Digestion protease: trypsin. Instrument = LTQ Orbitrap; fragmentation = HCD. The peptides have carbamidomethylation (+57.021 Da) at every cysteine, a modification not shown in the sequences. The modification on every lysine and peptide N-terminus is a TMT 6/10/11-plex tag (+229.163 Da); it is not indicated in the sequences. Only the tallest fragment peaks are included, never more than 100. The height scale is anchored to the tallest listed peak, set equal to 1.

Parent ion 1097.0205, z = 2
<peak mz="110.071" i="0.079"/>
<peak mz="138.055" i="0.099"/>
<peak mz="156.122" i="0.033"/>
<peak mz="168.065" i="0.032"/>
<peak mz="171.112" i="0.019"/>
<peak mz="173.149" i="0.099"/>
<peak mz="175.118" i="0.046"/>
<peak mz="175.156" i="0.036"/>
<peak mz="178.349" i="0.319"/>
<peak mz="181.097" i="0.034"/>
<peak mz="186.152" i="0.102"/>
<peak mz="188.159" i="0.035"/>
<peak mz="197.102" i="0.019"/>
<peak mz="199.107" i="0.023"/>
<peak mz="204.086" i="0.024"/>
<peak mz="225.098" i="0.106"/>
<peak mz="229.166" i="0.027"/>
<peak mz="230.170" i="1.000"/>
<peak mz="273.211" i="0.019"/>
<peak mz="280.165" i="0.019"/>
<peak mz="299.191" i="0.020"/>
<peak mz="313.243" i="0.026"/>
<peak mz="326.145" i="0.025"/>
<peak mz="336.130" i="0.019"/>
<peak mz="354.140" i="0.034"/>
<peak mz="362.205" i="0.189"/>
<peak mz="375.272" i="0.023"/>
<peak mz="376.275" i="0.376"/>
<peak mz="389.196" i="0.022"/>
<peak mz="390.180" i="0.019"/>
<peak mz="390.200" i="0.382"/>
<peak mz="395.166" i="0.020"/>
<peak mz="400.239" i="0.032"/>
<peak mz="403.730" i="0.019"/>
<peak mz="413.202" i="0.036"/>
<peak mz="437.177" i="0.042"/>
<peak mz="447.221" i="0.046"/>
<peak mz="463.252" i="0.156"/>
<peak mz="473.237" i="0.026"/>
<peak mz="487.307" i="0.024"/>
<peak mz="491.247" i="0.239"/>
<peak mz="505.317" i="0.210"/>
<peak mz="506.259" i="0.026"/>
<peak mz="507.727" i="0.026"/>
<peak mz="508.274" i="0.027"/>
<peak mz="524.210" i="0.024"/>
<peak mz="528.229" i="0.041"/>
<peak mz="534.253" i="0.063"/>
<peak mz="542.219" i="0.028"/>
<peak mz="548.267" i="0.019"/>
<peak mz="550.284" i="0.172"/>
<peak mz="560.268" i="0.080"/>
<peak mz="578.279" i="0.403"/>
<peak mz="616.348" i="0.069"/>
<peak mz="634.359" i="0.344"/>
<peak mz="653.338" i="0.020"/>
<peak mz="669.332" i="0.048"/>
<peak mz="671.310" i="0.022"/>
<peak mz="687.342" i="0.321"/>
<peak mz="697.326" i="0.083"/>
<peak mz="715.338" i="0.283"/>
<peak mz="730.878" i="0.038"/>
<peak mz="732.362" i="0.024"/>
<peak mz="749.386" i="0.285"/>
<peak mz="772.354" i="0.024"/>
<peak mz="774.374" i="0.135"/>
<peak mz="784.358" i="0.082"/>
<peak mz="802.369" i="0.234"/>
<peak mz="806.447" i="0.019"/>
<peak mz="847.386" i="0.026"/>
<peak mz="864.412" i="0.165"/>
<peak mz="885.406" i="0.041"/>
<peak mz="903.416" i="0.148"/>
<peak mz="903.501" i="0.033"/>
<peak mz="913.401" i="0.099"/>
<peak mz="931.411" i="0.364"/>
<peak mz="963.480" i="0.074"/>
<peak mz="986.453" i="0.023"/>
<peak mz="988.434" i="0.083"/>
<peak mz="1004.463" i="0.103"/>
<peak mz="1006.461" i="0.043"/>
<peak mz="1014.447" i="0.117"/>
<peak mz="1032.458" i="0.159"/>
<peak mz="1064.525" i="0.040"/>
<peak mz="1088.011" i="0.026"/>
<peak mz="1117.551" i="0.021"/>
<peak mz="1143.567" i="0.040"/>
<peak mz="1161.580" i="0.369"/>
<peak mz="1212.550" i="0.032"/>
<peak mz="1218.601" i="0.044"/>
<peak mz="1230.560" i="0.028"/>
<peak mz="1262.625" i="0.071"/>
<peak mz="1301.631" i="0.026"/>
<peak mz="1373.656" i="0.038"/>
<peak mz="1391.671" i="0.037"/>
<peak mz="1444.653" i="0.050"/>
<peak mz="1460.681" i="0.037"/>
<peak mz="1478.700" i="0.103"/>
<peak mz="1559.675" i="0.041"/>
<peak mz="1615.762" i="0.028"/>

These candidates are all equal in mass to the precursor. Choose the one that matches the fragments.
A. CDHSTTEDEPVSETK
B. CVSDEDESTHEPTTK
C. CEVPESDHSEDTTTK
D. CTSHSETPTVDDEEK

D: CTSHSETPTVDDEEK. A count of matched b and y ions gives 4 for A, 4 for B, 4 for C and 22 for D.

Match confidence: confident, 99%
Identified fragments: y1 (376.275), y2 (505.317), y3 (634.359), y4 (749.386), y5 (864.412), y6 (963.480), y7 (1064.525), y8 (1161.580), y9 (1262.625), y10 (1391.671), y11 (1478.700), y12 (1615.762), b1 (390.200), b2 (491.247), b3 (578.279), b4 (715.338), b5 (802.369), b6 (931.411), b7 (1032.458), b9 (1230.560), b11 (1444.653), b12 (1559.675), y2-H2O (487.307), y3-H2O (616.348), y4-NH3 (732.362), y5-NH3 (847.386), y8-H2O (1143.567), y10-H2O (1373.656), y11-H2O (1460.681), b2-H2O (473.237), b3-H2O (560.268), b4-H2O (697.326), b5-H2O (784.358), b6-H2O (913.401), b7-H2O (1014.447), b7-H2O²⁺ (507.727), b9-H2O (1212.550), a1 (362.205), a2 (463.252), a3 (550.284), a4 (687.342), a5 (774.374), a6 (903.416), a7 (1004.463), parent-H2O²⁺ (1088.011), internal TP-CO (171.112), internal TP-H2O (181.097), internal SH-CO (197.102), internal TP (199.107), internal SH (225.098), internal TSH (326.145), internal HSE-H2O (336.130), internal HSE (354.140), internal PTVD (413.202), internal PTVDD (528.229), imm(H) (110.071), cleaved tag (230.170)